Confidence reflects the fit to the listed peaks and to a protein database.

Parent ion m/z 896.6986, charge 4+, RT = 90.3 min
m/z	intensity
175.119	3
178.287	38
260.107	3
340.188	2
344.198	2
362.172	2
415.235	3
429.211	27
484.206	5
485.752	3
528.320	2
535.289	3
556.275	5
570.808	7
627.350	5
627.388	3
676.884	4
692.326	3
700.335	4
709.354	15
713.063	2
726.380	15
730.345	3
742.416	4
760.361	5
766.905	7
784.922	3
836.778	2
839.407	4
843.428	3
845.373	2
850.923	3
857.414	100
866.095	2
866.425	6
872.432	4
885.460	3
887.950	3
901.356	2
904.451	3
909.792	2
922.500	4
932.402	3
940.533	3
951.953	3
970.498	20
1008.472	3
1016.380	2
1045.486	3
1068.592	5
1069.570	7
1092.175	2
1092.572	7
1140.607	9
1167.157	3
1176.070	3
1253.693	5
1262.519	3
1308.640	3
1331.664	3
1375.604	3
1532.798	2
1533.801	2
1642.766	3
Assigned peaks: {"y1": 175.119, "y7": 760.361, "y8": 857.414, "y8²⁺": 429.211, "y9": 970.498, "y9²⁺": 485.752, "y10²⁺": 535.289, "y12": 1331.664, "y19²⁺": 1008.472, "b5": 556.275, "b7": 726.380, "b9": 922.500, "b10": 1069.570, "b11": 1140.607, "b12": 1253.693, "y8-H2O": 839.407, "b7-NH3": 709.354, "internal PVF": 344.198, "internal VDF": 362.172, "internal PVFA": 415.235, "internal PDGVD": 484.206, "internal PVFAI": 528.320, "internal PVFAIV": 627.388}
Suggested sequence: E(me)ANNLGIPVFAIVDTNSDPDGVDFVIPGNDDAIR [speculative, 35%] or something else [fair, 65%]

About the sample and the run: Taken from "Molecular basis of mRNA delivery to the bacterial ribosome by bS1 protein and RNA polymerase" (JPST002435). The sample was prepared from Escherichia coli. The sample: fraction: peptide SEC fraction 5. Digested with trypsin. MS2 spectra: HCD, acquired on Orbitrap Fusion Lumos.